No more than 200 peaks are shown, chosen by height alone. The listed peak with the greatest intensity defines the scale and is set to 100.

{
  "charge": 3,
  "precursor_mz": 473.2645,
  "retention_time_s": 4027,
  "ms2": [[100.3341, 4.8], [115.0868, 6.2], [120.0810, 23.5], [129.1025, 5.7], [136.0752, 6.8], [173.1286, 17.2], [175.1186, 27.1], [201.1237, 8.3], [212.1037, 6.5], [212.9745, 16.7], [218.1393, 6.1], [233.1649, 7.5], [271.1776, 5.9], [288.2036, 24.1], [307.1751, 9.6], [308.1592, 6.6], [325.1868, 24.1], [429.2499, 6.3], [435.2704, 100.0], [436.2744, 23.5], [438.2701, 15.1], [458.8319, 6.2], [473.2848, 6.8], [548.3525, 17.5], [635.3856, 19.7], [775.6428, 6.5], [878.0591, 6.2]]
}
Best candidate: NPIISSGNSLFLR (almost certain, 99%)
Mods: none; Precursor error: -0.6 ppm; Backbone bonds with an ion: 8 of 12; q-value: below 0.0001; Protein: Cubilin (CUBN, F1MKV7); Residues: 1585-1597; Measured neutral mass: 1416.772 Da; Stretches of unproven order: N1-P2, S5-N8
Fragment annotation: 120.0810 is Imm-F, 173.1286 is int IS-CO, 175.1186 is y1+, 201.1237 is int IS, 212.1037 is b2+, 218.1393 is y3++, 271.1776 is y2-NH3+, 288.2036 is y2+, 307.1751 is b3-H2O+, 308.1592 is b3-NH3+, 325.1868 is b3+, 435.2704 is y3+, 436.2744 is y3+ isotope, 438.2701 is b4+, 548.3525 is y4+, 635.3856 is y5+

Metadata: Source species: Bos taurus. The sample: strain: German Holstein; material: kidney cortex and medulla; medium: total mixed ration, 15% crude protein. Proteolysis: trypsin. These spectra were measured on Q Exactive HF.